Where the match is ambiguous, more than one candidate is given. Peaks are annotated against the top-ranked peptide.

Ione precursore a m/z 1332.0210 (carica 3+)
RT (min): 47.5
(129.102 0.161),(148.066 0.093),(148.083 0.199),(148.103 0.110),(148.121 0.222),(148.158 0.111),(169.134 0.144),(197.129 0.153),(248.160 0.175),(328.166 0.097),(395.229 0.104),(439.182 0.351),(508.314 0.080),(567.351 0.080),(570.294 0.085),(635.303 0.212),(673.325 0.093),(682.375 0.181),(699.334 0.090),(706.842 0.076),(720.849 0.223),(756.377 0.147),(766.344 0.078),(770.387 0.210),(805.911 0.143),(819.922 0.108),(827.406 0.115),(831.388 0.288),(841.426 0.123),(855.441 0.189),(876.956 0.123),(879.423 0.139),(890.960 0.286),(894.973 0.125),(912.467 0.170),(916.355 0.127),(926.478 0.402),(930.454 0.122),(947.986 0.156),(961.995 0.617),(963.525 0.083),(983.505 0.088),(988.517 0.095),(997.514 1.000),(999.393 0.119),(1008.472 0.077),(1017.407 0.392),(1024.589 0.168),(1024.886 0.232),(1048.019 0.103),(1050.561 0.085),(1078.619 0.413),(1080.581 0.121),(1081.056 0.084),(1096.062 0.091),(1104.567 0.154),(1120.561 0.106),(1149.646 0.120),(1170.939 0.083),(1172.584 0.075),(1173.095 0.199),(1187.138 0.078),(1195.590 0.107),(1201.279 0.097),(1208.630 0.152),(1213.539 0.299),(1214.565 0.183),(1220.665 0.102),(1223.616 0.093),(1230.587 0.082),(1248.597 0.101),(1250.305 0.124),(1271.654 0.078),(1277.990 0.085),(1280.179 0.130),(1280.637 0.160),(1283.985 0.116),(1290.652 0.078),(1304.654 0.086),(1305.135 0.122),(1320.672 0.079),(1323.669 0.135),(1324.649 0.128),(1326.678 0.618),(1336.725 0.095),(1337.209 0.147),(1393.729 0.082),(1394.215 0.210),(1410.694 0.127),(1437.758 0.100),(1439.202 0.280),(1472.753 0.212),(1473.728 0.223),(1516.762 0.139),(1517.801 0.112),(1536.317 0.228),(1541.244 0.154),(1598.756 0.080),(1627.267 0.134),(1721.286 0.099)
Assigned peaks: y2 +TK 248.160, y3 +F 395.229, y4 +L 508.314, y9 1050.561, y11 +SA 1208.630, y12 +D 1323.669, b7 879.423, b20^2 1172.584, b24^2 1393.729, b26^2 +SA 1472.753, y1-18 129.102, y10-17 1104.567, b28-17^2 1541.244, b20^2 M+1 1173.095
Assignment: MNHPRKDLLNISSLTDEEIHTLLDSAGPMKELFTK
Probability: 60%

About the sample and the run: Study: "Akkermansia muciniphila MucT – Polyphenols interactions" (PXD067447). Organism of origin: Akkermansia muciniphila ATCC BAA-835. Recorded for this sample: strain: MucT (ATCC BAA-835); material: cells; medium: basal medium; treatment: vehicle control; time: 21 h. Enzymatic digestion was performed using trypsin. Data were collected with HCD fragmentation on Orbitrap Exploris 480.